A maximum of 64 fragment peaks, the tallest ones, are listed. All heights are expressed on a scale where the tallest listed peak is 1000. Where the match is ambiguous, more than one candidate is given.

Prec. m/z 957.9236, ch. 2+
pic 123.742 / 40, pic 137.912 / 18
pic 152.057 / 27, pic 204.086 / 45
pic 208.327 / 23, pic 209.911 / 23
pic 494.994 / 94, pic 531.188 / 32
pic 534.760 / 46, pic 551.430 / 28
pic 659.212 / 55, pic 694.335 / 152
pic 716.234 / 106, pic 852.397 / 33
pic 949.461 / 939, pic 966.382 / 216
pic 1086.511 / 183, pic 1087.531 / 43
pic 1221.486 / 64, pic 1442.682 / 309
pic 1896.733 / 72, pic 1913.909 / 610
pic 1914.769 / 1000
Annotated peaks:
694.34,y7
852.40,y9 +SA
949.46,y10 +P
1086.51,y11 +H
1442.68,y15
659.21,b6
716.23,b7 +G
966.38,b9 +IH
1221.49,b12 +PSA
534.76,y11-H2O(2+)
Assignment: [+42.0106]-ADEDGEGIHPSAPHRNGGG
How sure: 0.90
Modified residues: acetylation on the N-terminus | Formula: C77H115N27O31 | Error: +3.9 ppm | Matched intensity: 51% | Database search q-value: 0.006 | Protein: Sorting nexin-27 (SNX27, Q96L92) | Taxon: Homo sapiens | Precursor neutral mass: 1913.833 Da | Order taken from the database: A1-D4, G5-E6, S11-A12, P13-G19

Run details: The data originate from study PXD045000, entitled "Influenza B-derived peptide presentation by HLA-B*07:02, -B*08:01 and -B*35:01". The sample under study is from Homo sapiens. The sample: strain: C1R.B*35:01; material: B-lymphoblastoid cells; genotype: transfected with HLA-B*35:01; treatment: uninfected; extract: HLA class I peptides immunopurified with W6/32 antibody; fraction: pool 7. The peptides under study were measured in the absence of a protease digestion step. Measured on Q Exactive.